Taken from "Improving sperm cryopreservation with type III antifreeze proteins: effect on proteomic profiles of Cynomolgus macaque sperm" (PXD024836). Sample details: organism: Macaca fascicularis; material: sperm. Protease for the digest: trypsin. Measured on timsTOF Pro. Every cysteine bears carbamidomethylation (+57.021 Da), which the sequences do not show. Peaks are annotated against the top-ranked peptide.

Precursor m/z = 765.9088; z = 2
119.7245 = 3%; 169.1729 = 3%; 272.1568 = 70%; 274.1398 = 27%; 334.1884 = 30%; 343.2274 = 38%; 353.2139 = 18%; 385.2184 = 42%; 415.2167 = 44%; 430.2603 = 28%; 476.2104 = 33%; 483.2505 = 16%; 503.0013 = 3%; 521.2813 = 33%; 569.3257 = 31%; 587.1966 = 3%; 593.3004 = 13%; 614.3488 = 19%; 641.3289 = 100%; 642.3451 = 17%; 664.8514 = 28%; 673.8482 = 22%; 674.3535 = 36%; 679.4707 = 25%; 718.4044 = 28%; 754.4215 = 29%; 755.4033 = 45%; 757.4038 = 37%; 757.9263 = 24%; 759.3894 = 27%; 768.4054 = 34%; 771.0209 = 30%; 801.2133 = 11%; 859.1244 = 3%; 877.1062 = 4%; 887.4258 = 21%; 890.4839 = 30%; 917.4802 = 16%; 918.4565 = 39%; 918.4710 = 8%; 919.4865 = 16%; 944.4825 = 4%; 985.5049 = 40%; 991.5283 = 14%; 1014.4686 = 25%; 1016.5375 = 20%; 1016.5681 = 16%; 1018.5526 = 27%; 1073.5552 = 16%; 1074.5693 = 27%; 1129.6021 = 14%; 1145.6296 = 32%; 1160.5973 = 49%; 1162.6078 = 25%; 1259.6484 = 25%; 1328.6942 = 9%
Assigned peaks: 272.1568 b3, 353.2139 b4-H2O, 614.3488 b7, 641.3289 y5, 664.8514 y12-H2O²⁺, 673.8482 y12²⁺, 674.3535 y12²⁺ isotope, 754.4215 y6, 757.4038 precursor-NH3²⁺, 759.3894 b8-H2O, 890.4839 b9, 917.4802 y7, 991.5283 b10, 1016.5375 y8, 1073.5552 y9, 1160.5973 y10, 1259.6484 y11, 1328.6942 y12-H2O
Interpretation: ALSVSGVYLTHQQK - very strong, 99%
Modified residues: none | Chemical formula: C68H111N19O21 | Mass error: -11.2 ppm | Backbone bonds with an ion: 9 of 13 | Residues the ladder does not order: A1-L2, H11-K14